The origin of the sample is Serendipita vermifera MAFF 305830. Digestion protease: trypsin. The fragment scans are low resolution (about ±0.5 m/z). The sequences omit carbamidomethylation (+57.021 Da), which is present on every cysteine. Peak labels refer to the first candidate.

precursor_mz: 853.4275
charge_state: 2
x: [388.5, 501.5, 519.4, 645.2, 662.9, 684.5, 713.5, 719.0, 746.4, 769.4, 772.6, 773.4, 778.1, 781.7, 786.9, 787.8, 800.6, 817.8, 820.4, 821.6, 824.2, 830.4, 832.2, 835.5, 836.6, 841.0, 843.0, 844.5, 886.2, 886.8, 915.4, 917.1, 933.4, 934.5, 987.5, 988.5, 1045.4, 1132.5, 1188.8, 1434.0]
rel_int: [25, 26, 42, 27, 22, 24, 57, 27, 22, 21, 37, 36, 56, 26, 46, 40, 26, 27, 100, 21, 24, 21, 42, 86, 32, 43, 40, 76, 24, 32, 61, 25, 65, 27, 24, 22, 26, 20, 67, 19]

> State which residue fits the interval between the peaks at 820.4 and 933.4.
The gap equals 113.0 and corresponds to leucine or isoleucine (L/I), which has a residue mass of 113.1.

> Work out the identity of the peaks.
388.5: b4+ | 519.4: y4+ | 662.9: b13++ | 713.5: b14++ | 781.7: y14++ | 786.9: b15++ | 820.4: y7+ | 844.5: parent-H2O++ | 933.4: y8+ | 934.5: y8+ M+1 | 987.5: b10+

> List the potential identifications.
{"SGKDANTVLTSIHTFD": "very high"}

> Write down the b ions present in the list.
b4, b10, b13, b14 and b15.

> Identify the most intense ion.
Identity of m/z 820.4: y7+ - the last 7 residues (TSIHTFD), charge 1+.

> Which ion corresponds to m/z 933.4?
m/z 933.4 is labelled y8+, which refers to the last 8 residues (LTSIHTFD), charge 1+.

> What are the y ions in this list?
y4, y7, y8 and y14.